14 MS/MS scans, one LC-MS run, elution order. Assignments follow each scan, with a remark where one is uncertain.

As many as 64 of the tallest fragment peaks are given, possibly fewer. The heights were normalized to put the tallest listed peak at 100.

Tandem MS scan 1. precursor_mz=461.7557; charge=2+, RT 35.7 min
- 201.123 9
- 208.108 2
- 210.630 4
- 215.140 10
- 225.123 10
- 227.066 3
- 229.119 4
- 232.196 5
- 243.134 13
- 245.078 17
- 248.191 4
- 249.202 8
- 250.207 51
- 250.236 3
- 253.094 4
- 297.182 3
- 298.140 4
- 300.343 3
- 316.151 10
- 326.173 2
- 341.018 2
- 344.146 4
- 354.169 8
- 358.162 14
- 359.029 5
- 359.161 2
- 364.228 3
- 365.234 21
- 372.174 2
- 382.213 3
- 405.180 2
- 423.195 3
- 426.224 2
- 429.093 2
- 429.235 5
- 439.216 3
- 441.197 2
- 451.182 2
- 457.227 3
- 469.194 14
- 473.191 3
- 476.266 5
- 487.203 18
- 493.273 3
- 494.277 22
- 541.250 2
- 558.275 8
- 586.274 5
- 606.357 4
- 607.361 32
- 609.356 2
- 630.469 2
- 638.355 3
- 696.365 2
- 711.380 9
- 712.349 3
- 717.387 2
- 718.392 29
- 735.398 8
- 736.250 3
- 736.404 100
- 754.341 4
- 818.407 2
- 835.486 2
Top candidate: SVELEDVK(+4)
Confidence: firm, 99%
Formula: C39H63[2H]4N9O16; Matched intensity: 73%; Residues whose order the peaks leave open: S1-V2, V7-K8
Ion assignments: 250.207 y2, 365.234 y3, 494.277 y4, 607.361 y5, 736.404 y6, 316.151 b3, 429.235 b4, 558.275 b5, 232.196 y2-18, 476.266 y4-18, 718.392 y6-18, 298.140 b3-18, 201.123 internal VE-28, 215.140 internal EL-28, 225.123 internal EL-18, 227.066 internal ED-18, 229.119 internal VE, 243.134 internal EL, 245.078 internal ED, 344.146 internal EDV, 358.162 internal LED, 457.227 internal LEDV, 487.203 internal ELED

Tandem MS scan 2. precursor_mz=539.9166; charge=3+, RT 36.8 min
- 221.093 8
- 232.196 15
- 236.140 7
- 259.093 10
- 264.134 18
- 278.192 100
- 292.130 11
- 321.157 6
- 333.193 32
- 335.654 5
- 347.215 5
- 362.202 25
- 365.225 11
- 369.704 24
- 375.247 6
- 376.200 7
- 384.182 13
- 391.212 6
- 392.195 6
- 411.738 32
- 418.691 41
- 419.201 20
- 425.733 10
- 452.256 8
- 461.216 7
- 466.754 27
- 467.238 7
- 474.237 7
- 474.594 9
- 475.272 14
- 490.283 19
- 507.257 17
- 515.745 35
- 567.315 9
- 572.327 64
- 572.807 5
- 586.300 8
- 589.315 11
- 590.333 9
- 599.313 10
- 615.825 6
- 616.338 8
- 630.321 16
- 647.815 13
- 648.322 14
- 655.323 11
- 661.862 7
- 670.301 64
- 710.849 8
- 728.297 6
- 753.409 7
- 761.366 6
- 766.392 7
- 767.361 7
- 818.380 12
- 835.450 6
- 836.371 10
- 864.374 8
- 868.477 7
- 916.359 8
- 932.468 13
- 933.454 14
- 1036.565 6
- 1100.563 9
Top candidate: VK(+4)EEPPS(ph)PPQS(ph)PR(+6)
Confidence: firm, 99%
Formula: C57[13C]6H100[2H]4N18O27P2; Matched intensity: 47%; Organism: Homo sapiens; Residues whose order the peaks leave open: V1-K2, P5-S7, P9-S11, P12-R13
Ion assignments: 278.192 y2, 670.301 y5, 335.654 y5^2, 767.361 y6, 384.182 y6^2, 232.196 b2, 490.283 b4, 347.215 y3-98, 475.272 y4-98, 572.327 y5-98, 836.371 y7-98, 418.691 y7-98^2, 515.745 y9-98^2, 710.849 y12-98^2, 753.409 b7-98, 425.733 b8-98^2, 507.257 prec-98^3, 259.093 internal EE, 391.212 internal K(+4)EE

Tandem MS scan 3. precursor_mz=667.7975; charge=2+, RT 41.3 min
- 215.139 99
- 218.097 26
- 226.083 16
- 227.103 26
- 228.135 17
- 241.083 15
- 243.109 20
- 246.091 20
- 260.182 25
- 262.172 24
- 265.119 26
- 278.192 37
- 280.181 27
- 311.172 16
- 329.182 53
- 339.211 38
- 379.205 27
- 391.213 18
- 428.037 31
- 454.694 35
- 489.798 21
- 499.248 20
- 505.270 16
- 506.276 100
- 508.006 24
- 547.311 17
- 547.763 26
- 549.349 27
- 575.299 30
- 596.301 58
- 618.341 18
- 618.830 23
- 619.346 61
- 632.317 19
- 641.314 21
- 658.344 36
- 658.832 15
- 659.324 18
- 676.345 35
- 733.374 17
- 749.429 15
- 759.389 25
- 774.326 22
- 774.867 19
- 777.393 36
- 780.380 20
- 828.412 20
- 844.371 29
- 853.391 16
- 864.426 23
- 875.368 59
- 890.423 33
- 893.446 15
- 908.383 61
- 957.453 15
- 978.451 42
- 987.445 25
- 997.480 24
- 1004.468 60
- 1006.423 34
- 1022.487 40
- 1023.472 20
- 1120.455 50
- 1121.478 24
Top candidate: TLNMTTS(ph)PEEK(+4)
Confidence: firm, 98%
Formula: C51H84[2H]4N13O24PS; Matched intensity: 32%; Organism: Homo sapiens; Residues whose order the peaks leave open: T1-L2, T6-S7, P8-E9, E10-K11
Ion assignments: 280.181 y2, 506.276 y4, 774.326 y6, 875.368 y7, 1120.455 y9, 215.139 b2, 329.182 b3, 262.172 y2-18, 391.213 y3-18, 575.299 y5-98, 676.345 y6-98, 777.393 y7-98, 1022.487 y9-98, 311.172 b3-18

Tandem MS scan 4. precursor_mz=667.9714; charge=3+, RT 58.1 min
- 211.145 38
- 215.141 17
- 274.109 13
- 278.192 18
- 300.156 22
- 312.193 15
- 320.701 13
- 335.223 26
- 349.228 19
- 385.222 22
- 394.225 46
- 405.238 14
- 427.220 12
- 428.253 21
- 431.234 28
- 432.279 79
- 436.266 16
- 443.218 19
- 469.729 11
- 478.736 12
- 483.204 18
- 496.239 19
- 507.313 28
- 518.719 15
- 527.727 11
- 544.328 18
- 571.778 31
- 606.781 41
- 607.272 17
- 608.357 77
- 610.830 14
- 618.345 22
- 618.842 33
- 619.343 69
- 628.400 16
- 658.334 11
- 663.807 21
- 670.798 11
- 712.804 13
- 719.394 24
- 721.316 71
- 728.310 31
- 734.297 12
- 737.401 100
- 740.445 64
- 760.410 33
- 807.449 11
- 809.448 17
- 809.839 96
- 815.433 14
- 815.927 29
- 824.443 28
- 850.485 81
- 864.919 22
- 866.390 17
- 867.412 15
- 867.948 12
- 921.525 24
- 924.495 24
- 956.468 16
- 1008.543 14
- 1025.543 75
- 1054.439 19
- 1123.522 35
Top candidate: AS(ph)QSR(+6)PNS(ph)SALETLGGEK(+4)
Confidence: speculative, 30%
Alternative assignments: ASQS(ph)R(+6)PNS(ph)SALETLGGEK(+4) (speculative, 25%); AS(ph)QS(ph)R(+6)PNSSALETLGGEK(+4) (speculative, 20%); AS(ph)QSR(+6)PNSS(ph)ALETLGGEK(+4) (speculative, 5%); anything else (speculative, 20%)
Ion assignments (best match): 394.225 y4, 507.313 y5, 608.357 y6, 737.401 y7, 850.485 y8, 921.525 y9, 719.394 y7-18, 1054.439 b10-98, 527.727 b10-98^2

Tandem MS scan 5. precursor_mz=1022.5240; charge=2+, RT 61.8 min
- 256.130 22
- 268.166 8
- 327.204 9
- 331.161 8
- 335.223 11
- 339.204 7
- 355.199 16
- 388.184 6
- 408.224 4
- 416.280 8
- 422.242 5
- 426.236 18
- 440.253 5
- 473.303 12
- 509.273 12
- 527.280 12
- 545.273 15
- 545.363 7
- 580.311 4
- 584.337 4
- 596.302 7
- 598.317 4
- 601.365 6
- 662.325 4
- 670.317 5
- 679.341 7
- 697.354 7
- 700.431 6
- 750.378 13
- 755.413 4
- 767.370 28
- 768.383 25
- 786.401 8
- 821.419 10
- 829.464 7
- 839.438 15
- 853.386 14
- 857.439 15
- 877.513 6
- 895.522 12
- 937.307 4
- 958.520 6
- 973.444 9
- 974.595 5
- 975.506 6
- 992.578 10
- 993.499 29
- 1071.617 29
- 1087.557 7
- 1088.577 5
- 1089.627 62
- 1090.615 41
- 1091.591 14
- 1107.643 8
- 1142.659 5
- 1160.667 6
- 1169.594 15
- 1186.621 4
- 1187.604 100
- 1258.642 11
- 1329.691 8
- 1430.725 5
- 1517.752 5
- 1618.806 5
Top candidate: SPAVATSTAAPPPPSS(ph)PLPSK(+4)
Confidence: fair, 80%
Alternative assignments: SPAVATSTAAPPPPS(ph)SPLPSK(+4) (speculative, 20%)
Organism: Homo sapiens
Ion assignments (best match): 335.223 y3, 545.363 y5, 993.499 y9, 1187.604 y11, 1258.642 y12, 1329.691 y13, 1430.725 y14, 1517.752 y15, 1618.806 y16, 256.130 b3, 355.199 b4, 426.236 b5, 527.280 b6, 786.401 b9, 857.439 b10, 895.522 y9-98, 992.578 y10-98, 1089.627 y11-98, 1169.594 y11-18, 1160.667 y12-98, 750.378 y15-18^2, 408.224 b5-18, 509.273 b6-18, 596.302 b7-18, 697.354 b8-18, 327.204 a4, 268.166 internal PAV, 331.161 internal STAA, 339.204 internal PAVA, 440.253 internal PAVAT

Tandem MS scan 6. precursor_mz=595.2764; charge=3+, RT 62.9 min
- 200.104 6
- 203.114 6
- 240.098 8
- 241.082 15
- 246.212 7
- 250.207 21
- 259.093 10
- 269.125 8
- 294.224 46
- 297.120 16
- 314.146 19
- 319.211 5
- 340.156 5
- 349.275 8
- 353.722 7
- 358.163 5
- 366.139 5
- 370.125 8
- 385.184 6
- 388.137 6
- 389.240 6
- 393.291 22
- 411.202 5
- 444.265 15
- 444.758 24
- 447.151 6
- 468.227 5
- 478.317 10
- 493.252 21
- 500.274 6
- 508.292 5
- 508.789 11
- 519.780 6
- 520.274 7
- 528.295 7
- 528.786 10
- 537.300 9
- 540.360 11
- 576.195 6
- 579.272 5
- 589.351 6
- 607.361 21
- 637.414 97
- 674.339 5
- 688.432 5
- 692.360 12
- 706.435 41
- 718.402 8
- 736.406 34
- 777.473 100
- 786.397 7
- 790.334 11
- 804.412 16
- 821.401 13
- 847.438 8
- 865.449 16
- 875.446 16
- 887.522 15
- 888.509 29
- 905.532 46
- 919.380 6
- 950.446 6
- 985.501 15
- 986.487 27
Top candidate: LK(+4)FS(ph)DDEEEEEVVK(+4)
Confidence: firm, 99%
Formula: C73H107[2H]8N16O33P; Matched intensity: 19%; Organism: Homo sapiens; Residues whose order the peaks leave open: L1-K2, F3-D6, V13-K14
Ion assignments: 250.207 y2, 349.275 y3, 478.317 y4, 607.361 y5, 736.406 y6, 865.449 y7, 246.212 b2, 790.334 b6, 919.380 b7, 589.351 y5-18, 847.438 y7-18, 692.360 b6-98, 821.401 b7-98, 411.202 b7-98^2, 950.446 b8-98

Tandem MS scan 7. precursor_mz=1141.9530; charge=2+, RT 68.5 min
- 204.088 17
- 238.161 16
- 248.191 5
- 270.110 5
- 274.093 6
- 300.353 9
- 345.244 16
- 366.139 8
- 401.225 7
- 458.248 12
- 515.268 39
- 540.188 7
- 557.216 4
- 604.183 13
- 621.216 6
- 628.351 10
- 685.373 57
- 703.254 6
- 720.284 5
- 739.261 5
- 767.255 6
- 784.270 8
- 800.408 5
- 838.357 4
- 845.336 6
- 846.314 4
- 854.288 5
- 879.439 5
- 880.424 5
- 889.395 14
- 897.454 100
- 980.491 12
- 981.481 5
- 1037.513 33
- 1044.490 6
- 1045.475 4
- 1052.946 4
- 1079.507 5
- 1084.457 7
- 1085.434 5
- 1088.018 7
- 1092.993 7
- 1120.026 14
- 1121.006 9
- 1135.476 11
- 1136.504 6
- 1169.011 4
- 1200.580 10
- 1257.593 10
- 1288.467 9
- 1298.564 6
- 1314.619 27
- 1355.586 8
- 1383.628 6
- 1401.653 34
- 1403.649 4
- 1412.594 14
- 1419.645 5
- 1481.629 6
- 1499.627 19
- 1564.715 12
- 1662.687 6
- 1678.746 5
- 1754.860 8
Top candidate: MGM(ox)GNNYSGGYGT(ph)PDGLGGYGR(+6)
Confidence: tentative, 55%
Alternative assignments: M(ox)GMGNNYSGGYGT(ph)PDGLGGYGR(+6) (tentative, 45%)
Organism: Homo sapiens
Ion assignments (best match): 238.161 y2, 401.225 y3, 458.248 y4, 515.268 y5, 628.351 y6, 685.373 y7, 800.408 y8, 897.454 y9, 1135.476 y11, 1298.564 y12, 1355.586 y13, 1412.594 y14, 1499.627 y15, 1662.687 y16, 621.216 b6, 784.270 b7, 879.439 y9-18, 880.424 y9-17, 980.491 y10-98, 1037.513 y11-98, 1200.580 y12-98, 1257.593 y13-98, 1314.619 y14-98, 1401.653 y15-98, 1481.629 y15-18, 1564.715 y16-98, 1678.746 y17-98, 557.216 b6-64, 604.183 b6-17, 767.255 b7-17, 854.288 b8-17, 1288.467 b13-98, 270.110 internal PDG

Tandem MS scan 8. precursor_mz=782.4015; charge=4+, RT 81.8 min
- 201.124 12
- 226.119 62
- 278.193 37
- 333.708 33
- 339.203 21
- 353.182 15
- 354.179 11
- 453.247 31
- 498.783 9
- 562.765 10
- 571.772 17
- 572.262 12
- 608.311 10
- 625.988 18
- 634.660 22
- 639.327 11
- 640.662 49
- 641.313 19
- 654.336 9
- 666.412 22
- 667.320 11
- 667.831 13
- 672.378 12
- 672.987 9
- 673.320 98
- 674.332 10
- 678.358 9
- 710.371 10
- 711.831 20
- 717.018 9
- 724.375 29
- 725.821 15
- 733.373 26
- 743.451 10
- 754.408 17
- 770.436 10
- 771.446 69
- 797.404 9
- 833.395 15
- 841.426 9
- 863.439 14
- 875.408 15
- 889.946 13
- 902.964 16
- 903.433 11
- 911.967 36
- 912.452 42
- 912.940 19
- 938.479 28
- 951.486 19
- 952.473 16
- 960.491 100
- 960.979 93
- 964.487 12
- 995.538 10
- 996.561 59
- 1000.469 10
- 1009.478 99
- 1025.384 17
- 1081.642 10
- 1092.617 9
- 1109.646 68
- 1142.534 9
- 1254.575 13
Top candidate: K(+4)WPQGAVPQLPPSAPATS(ph)EMTTTPER(+6)PR(+6)
Confidence: speculative, 30%
Alternative assignments: K(+4)WPQGAVPQLPPSAPAT(ph)SEMTTTPER(+6)PR(+6) (speculative, 20%); K(+4)WPQGAVPQLPPSAPATSEMTTT(ph)PER(+6)PR(+6) (speculative, 15%); K(+4)WPQGAVPQLPPSAPATSEMT(ph)TTPER(+6)PR(+6) (speculative, 5%); anything else (speculative, 30%)
Ion assignments (best match): 278.193 y2, 666.412 y5, 333.708 y5^2, 833.395 y14^2, 1009.478 y18^2, 673.320 y18^3, 672.378 b6, 771.446 b7, 996.561 b9, 498.783 b9^2, 1109.646 b10, 863.439 y16-98^2, 903.433 y16-18^2, 911.967 y17-98^2, 960.491 y18-98^2, 1000.469 y18-18^2, 754.408 b7-17, 1092.617 b10-17, 743.451 a7, 1081.642 a10, 226.119 internal PQ, 339.203 internal PQL, 353.182 internal PPSA, 354.179 internal PQGA, 453.247 internal PQGAV

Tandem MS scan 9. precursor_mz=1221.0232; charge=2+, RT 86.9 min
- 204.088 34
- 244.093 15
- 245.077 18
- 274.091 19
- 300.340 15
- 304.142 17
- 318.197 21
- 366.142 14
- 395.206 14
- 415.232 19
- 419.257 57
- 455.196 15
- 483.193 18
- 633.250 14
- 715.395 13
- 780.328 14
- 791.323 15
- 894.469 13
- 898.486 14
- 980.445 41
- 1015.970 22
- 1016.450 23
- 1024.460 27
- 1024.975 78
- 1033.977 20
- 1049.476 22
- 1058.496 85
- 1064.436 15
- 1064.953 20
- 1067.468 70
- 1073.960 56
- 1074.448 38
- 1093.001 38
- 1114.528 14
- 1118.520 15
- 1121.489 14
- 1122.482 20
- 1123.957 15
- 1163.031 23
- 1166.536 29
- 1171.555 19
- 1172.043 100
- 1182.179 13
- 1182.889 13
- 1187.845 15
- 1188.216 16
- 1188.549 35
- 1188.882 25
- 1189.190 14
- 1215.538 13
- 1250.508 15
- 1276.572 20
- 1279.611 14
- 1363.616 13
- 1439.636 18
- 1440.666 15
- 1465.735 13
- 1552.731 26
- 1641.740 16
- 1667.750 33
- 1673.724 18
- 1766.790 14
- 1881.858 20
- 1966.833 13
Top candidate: SAS(ph)PHDVDLC(cam)LVSPC(cam)EFEHR(+6)
Confidence: tentative, 55%
Alternative assignments: S(ph)ASPHDVDLC(cam)LVSPC(cam)EFEHR(+6) (tentative, 40%)
Organism: Homo sapiens
Ion assignments (best match): 318.197 y2, 980.445 y7, 1067.468 y8, 1166.536 y9, 1279.611 y10, 1439.636 y11, 1552.731 y12, 1667.750 y13, 1881.858 y15, 1058.496 y17^2, 1049.476 y8-18, 1093.001 y18-98^2, 791.323 b8-98, 1064.436 b10-98, 1363.616 b13-98, 1172.043 prec-98^2

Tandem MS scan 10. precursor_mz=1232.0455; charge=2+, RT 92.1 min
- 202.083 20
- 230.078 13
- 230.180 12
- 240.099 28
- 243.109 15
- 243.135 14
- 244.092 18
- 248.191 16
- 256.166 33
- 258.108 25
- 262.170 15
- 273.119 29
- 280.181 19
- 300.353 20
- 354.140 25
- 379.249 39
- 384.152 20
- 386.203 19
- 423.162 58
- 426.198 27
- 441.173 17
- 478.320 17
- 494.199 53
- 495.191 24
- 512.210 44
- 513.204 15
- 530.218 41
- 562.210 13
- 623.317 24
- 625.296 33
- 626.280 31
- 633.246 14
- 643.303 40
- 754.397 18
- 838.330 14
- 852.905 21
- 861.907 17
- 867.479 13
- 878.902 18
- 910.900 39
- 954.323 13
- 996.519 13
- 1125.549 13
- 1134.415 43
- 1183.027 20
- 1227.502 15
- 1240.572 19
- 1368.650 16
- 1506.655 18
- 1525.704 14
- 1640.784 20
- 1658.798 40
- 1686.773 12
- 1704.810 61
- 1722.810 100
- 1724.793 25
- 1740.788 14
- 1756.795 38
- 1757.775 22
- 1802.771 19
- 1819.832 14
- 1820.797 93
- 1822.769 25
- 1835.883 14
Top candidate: EQNSALPTS(ph)SQDEELM(ox)EVVEK(+4)
Confidence: tentative, 50%
Alternative assignments: EQNSALPTSS(ph)QDEELM(ox)EVVEK(+4) (tentative, 40%); EQNSALPT(ph)SSQDEELM(ox)EVVEK(+4) (speculative, 10%)
Organism: Homo sapiens
Ion assignments (best match): 280.181 y2, 379.249 y3, 478.320 y4, 754.397 y6, 867.479 y7, 996.519 y8, 1125.549 y9, 1240.572 y10, 1368.650 y11, 1820.797 y15, 910.900 y15^2, 258.108 b2, 530.218 b5, 643.303 b6, 262.170 y2-18, 1722.810 y15-98, 1802.771 y15-18, 861.907 y15-98^2, 1835.883 y16-98, 240.099 b2-18, 354.140 b3-18, 441.173 b4-18, 512.210 b5-18, 625.296 b6-18, 626.280 b6-17, 202.083 internal NS, 243.109 internal QN, 243.135 internal EL, 244.092 internal QD, 273.119 internal NSA, 386.203 internal NSAL

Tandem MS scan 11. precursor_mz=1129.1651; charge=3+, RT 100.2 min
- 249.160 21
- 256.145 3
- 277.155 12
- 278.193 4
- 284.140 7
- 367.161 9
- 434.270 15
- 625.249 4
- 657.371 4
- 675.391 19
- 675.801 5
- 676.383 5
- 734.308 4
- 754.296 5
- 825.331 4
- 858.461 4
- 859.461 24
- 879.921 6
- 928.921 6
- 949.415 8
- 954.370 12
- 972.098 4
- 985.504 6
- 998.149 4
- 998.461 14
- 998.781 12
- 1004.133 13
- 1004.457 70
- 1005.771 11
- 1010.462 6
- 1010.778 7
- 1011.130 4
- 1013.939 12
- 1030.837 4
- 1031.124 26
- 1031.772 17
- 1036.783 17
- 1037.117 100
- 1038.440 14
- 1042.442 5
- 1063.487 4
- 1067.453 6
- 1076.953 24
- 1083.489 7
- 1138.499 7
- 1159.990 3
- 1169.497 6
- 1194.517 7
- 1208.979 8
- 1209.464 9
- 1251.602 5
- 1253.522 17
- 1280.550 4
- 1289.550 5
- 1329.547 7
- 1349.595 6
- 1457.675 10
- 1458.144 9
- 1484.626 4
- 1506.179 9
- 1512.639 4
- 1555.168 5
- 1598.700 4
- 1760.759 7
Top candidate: LYPPGDEEEAELADSSGLYHEGS(ph)PSPGSPWK(+4)
Confidence: good, 85%
Alternative assignments: anything else (speculative, 15%)
Formula: C146H206[2H]4N35O56P; Matched intensity: 39%; Organism: Homo sapiens; Residues whose order the peaks leave open: L1-Y2, P3-D14, S15-G17, H20-E21, G22-S23, P24-S28, P29-K31
Ion assignments: 434.270 y3, 859.461 y8, 1083.489 y10, 1349.595 y12, 1512.639 y13, 928.921 y17^2, 1555.168 y29^2, 1037.117 y29^3, 277.155 b2, 1760.759 b17, 657.371 y6-18, 985.504 y10-98, 1194.517 y11-18, 1251.602 y12-98, 879.921 y17-98^2, 1457.675 y28-98^2, 1506.179 y29-98^2, 1598.700 b15-18, 249.160 a2, 367.161 internal PPGD, 625.249 internal PPGDEE

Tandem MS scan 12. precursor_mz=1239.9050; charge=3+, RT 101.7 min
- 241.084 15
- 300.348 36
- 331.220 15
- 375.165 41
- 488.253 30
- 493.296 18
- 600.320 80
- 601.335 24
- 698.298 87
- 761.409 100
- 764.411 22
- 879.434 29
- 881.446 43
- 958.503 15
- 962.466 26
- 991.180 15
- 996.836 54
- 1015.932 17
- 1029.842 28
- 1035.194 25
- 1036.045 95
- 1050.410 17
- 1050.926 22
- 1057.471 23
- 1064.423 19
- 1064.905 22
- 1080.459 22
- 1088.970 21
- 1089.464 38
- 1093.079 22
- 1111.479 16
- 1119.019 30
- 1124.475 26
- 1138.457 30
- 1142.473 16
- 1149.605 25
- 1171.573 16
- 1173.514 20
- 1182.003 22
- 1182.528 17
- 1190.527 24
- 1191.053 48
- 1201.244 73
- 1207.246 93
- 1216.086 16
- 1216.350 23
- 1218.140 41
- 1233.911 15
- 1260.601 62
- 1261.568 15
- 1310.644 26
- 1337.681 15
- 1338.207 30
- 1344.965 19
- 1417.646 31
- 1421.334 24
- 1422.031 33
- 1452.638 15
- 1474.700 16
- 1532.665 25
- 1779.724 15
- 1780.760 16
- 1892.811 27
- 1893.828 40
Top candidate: EEEEDGQEGS(ph)IHNLPLVTSQR(+6)PFYDGPMPTPR(+6)
Confidence: tentative, 60%
Alternative assignments: anything else (tentative, 40%)
Ion assignments: 761.409 y7, 881.446 y15^2, 1036.045 y18^2, 1149.605 y20^2, 1218.140 y21^2, 241.084 b2-18, 1207.246 prec-98^3, 1233.911 prec-18^3

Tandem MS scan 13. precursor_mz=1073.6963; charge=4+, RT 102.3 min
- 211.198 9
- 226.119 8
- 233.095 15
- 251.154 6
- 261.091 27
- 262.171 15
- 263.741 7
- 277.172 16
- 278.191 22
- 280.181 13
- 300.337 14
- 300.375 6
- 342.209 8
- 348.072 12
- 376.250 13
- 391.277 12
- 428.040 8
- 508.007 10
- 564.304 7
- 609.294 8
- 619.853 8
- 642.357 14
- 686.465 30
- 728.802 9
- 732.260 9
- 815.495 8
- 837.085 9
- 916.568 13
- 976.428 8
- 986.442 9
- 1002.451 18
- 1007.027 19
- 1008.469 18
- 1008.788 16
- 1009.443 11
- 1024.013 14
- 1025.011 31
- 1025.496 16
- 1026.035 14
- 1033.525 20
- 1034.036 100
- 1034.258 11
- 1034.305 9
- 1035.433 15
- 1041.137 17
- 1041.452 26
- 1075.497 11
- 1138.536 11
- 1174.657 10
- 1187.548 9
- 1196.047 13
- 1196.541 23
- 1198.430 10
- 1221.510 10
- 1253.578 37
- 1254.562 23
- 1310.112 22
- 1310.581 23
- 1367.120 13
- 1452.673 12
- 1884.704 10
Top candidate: MESEGGADDS(ph)AEEGDLLDDDDNEDR(+6)GDDQLELIK(+4)DDEK(+4)
Confidence: speculative, 35%
Alternative assignments: MES(ph)EGGADDSAEEGDLLDDDDNEDR(+6)GDDQLELIK(+4)DDEK(+4) (speculative, 25%); anything else (tentative, 40%)
Ion assignments (best match): 280.181 y2, 642.357 y5, 619.853 y10^2, 1138.536 y19^2, 1196.047 y20^2, 1253.578 y21^2, 1310.112 y22^2, 1452.673 y25^2, 261.091 b2, 262.171 y2-18, 1187.548 y20-17^2, 233.095 a2, 1196.541 y20^2 iso1

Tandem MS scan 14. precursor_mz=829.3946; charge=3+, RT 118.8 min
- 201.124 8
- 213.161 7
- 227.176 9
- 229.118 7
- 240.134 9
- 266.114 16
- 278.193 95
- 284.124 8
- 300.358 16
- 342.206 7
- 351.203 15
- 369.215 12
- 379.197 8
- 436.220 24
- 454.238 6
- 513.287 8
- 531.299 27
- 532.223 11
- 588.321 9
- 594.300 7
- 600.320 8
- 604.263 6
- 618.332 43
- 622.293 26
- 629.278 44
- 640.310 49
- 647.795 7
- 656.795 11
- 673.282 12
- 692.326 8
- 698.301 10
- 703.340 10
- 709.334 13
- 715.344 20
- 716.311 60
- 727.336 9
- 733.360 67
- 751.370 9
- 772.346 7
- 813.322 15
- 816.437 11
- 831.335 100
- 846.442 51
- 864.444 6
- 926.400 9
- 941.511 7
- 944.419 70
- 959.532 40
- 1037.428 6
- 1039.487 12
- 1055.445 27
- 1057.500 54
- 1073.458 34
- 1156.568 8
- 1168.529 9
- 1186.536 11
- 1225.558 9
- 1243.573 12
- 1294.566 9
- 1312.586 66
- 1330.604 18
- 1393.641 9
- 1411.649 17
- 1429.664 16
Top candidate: EGPLGWSSDGSLGSVLLDSPSS(ph)PR(+6)
Confidence: good, 85%
Alternative assignments: EGPLGWSSDGSLGSVLLDSPS(ph)SPR(+6) (speculative, 10%)
Formula: C97[13C]6H163N28O41P; Matched intensity: 82%; Organism: Homo sapiens; Residues whose order the peaks leave open: E1-P3, L4-G5, S8-S11, S21-S22, P23-R24
Ion assignments (best match): 278.193 y2, 532.223 y4, 629.278 y5, 716.311 y6, 831.335 y7, 944.419 y8, 1057.500 y9, 1156.568 y10, 284.124 b3, 454.238 b5, 640.310 b6, 727.336 b7, 1073.458 b11, 1186.536 b12, 1243.573 b13, 1330.604 b14, 1429.664 b15, 531.299 y5-98, 618.332 y6-98, 698.301 y6-18, 733.360 y7-98, 813.322 y7-18, 846.442 y8-98, 926.400 y8-18, 959.532 y9-98, 1039.487 y9-18, 266.114 b3-18, 379.197 b4-18, 436.220 b5-18, 709.334 b7-18, 1055.445 b11-18, 1168.529 b12-18, 1225.558 b13-18, 1312.586 b14-18, 1411.649 b15-18, 201.124 internal SL, 213.161 internal VL, 227.176 internal LL, 229.118 internal LD, 342.206 internal LLD

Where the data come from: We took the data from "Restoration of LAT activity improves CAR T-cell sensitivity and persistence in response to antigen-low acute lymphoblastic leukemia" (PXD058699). Sample from Homo sapiens. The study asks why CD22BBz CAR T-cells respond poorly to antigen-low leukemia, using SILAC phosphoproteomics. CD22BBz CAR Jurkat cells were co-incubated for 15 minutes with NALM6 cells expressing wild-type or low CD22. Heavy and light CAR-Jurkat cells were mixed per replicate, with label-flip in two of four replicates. Conditions of this sample: strain: Jurkat (CD22BBz CAR clone) co-incubated with NALM6; material: cells; time: 15 min co-incubation; extract: phosphopeptides (TiO2 and Fe-NTA enrichment); fraction: high pH fraction 6. The protease here was trypsin. Instrument and fragmentation method: Q Exactive HF-X, HCD.